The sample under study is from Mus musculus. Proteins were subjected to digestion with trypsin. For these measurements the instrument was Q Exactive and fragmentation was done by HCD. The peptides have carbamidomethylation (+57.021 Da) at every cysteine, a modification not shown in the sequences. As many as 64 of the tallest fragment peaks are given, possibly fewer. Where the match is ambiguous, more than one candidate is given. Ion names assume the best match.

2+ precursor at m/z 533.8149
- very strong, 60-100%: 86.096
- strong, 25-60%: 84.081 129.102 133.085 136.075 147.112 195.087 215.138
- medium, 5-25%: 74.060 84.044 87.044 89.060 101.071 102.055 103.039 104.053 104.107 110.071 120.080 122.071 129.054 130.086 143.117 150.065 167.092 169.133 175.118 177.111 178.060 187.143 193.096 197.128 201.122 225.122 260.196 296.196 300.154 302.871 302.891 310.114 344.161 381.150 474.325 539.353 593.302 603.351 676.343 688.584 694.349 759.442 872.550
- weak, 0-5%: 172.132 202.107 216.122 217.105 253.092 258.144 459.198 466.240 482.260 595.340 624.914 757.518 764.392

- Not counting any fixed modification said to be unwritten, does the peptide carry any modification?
  No.

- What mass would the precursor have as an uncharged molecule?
  Mass (neutral) 1065.615 Da, computed as (m/z − 1.00728) × 2.

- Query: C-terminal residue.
  K, lysine.

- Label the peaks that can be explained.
  86.10 imm. L/I, 195.09 b2, 129.10 y1-H2O, 147.11 y1, 84.08 imm. K-NH3, 130.09 y1-NH3, 167.09 a2, 110.07 imm. H, 310.11 b3, 260.20 y2, 381.15 b4, 694.35 b7, 676.34 b7-H2O, 300.15 internal-DAI, 593.30 b6, 474.33 y4, 74.06 imm. T, 757.52 y7

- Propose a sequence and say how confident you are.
  GHDAIVTLLK
Chance of being right: 0.99
Not ruled out: none found

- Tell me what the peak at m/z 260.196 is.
  m/z 260.196: y2, the last 2 residues (LK), charge 1+.